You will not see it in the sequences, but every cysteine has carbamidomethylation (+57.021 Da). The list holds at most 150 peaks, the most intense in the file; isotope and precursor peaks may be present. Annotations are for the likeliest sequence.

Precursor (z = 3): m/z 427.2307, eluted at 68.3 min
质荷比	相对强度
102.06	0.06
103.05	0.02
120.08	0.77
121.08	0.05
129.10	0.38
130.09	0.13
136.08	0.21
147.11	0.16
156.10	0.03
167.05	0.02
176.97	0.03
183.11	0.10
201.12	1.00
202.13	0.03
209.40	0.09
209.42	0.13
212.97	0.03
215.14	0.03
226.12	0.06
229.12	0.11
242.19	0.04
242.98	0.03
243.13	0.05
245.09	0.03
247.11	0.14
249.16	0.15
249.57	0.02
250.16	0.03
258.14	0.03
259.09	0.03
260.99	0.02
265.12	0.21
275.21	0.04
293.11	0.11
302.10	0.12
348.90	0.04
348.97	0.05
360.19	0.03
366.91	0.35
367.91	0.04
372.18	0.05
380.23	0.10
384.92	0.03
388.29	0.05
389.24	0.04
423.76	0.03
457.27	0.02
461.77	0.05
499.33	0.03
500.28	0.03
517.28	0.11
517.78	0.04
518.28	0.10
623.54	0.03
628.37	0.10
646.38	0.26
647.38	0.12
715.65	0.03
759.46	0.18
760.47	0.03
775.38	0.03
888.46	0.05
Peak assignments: {"147.11": "y1+", "275.21": "y2+", "388.29": "y3+", "646.38": "y5+", "759.46": "y6+", "380.23": "y6++", "461.77": "y7++", "229.12": "b2+", "129.10": "y1-H2O+", "130.09": "y1-NH3+", "499.33": "y4-H2O+", "628.37": "y5-H2O+", "517.28": "y8-H2O++", "201.12": "a2+", "215.14": "internal LE-CO", "242.19": "internal LK", "243.13": "internal LE", "259.09": "internal EE", "265.12": "internal EY-CO", "293.11": "internal EY", "372.18": "internal IEE", "102.06": "imm E", "136.08": "imm Y", "202.13": "a2+ isotope", "517.78": "y8-H2O++ isotope", "647.38": "y5+ isotope", "760.47": "y6+ isotope"}
Top hit: DLEYIEELKK
Confidence in the match: very high, 99%
Chemical formula: C58H94N12O20
Calculated monoisotopic mass: 1278.6707 Da
Matched intensity: 57%
Cleavages seen: 7 of 9
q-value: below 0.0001

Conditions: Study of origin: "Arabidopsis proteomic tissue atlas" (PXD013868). The origin of the sample is Arabidopsis thaliana. The sample: strain: Columbia-0; genotype: wild type. enzyme=trypsin. Setup: Q Exactive HF, HCD.